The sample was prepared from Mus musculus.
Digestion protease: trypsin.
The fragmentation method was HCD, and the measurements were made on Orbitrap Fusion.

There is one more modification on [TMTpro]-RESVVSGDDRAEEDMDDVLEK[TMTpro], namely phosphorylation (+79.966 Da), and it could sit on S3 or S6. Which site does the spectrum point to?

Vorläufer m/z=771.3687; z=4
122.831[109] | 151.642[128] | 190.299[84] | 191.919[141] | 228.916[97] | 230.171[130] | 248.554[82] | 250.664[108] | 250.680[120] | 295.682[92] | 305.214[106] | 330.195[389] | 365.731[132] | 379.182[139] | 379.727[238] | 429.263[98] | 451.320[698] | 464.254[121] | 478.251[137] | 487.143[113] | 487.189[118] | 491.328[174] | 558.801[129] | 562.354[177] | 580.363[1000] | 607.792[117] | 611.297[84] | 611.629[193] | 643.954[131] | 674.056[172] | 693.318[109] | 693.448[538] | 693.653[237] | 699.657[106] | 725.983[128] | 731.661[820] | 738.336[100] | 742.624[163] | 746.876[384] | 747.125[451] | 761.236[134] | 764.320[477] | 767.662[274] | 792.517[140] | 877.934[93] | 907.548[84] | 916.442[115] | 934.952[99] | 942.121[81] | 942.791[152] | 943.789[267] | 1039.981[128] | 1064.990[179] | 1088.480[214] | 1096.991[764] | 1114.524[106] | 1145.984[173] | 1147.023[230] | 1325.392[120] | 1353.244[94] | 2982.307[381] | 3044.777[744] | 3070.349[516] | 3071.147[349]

There is a fit between b3^2 at 379.182 and b5^2 at 478.251 and S3, and none between b3^2 at 379.182 and b5^2 at 478.251 and S6. Localized to S3: [TMTpro]-RES[Phospho]VVSGDDRAEEDMDDVLEK[TMTpro].

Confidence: 0.99
Annotated peaks: 580.363 y2; 1096.991 b17-98^2; 451.320 y1; 693.448 y3; 764.320 b17^3; 747.125 p-98^4+i; 330.195 b3-98^2; 746.876 p-98^4; 379.727 b4-98^2; 562.354 y2-18; 1145.984 b17^2; 792.517 y4; 379.182 b3^2; 478.251 b5^2; 643.954 b14^3; 558.801 b8-98^2; 725.983 b16^3; 607.792 b8^2; 916.442 b14-98^2; 305.214 whole tag; 934.952 y13^2; 429.263 b5-98^2; 295.682 b2^2; 907.548 y5